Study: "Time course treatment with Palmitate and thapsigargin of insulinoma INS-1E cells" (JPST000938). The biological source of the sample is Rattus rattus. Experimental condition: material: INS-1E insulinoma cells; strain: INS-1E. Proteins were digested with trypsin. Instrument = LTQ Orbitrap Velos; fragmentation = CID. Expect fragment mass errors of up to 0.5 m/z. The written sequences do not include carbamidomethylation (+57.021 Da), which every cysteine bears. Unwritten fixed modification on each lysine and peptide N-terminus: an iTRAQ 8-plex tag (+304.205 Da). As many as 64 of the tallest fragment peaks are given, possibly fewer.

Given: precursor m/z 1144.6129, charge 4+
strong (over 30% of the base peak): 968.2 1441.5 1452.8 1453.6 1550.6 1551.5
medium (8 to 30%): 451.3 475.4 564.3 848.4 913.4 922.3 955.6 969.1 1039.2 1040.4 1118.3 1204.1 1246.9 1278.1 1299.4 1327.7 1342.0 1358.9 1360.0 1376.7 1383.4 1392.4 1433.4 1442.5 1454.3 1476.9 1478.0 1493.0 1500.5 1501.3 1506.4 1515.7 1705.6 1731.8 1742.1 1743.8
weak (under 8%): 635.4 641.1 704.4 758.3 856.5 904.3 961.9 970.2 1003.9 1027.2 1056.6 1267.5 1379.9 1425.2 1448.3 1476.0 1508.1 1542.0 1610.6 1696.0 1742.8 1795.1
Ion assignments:
451.3	y1
475.4	b2
564.3	y2
635.4	y3
641.1	y9^2
968.2	y6
969.1	y6 isotope
1358.9	b10
1379.9	y10
1441.5	b23^2
1476.9	y11
1550.6	b25^2
1696.0	b28-18^2
1731.8	b13
First choice: AVITSLLDQIPEM(ox)FADTRETETVFAPVIQAGM(ox)EALK
Match probability: 90%
Chemical formula: C189[13C]14H332N48[15N]2O64S2
Protein match: SEC24 homolog C, COPII coat complex component (Sec24c, A0A0G2K626)
Location: 620-655